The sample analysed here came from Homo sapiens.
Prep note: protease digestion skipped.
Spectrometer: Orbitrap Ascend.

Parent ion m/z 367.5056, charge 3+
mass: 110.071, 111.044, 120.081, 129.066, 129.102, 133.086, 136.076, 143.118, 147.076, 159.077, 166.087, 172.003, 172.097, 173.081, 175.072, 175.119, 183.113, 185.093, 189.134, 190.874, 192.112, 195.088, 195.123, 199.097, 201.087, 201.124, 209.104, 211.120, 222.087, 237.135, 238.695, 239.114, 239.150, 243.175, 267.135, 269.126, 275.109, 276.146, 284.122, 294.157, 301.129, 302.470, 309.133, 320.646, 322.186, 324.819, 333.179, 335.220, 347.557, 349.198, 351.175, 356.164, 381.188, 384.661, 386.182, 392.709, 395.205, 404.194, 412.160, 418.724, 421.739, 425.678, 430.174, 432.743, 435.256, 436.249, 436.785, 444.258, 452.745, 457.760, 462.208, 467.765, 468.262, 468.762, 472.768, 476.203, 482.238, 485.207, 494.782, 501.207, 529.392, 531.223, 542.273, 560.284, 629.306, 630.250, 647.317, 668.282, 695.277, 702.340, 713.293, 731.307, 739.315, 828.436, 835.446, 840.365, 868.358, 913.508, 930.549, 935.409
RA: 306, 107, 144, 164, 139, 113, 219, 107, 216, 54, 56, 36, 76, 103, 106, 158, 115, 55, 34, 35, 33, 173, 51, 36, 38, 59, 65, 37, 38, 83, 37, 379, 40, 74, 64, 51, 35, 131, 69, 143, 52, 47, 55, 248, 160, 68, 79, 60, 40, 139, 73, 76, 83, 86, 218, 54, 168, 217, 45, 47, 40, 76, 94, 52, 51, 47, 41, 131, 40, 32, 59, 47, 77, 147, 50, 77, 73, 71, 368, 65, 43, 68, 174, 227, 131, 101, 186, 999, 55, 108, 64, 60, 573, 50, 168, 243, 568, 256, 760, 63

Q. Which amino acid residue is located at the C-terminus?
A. L/I, leucine or isoleucine.

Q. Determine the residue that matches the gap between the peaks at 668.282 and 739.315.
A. The gap amounts to 71.033; the matching residue is alanine (A) at residue mass 71.037.

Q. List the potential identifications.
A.
- THEYHAETI (prob. 0.95)

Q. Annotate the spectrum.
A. immonium H (110.07), immonium Y (136.08), a2 (211.12), b2 (239.11), internal HEY-18 (412.16), b7-18^2+ (425.68), internal HEY (430.17), b8-18^2+ (476.20), b8^2+ (485.21), internal EYHA (501.21), b4 (531.22), b5 (668.28), b6 (739.32), a7 (840.37), b7 (868.36)

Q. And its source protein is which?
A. Pyruvate kinase PKM (PKM, P14618), residues 80 to 88.

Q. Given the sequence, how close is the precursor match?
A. Error in ppm: +1.4 (calculated m/z 367.5051).

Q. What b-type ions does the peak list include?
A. b2, b4, b5, b6, b7 and b8.

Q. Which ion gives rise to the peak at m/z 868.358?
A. It is b7 at m/z 868.358: the first 7 residues (THEYHAE), charge 1+.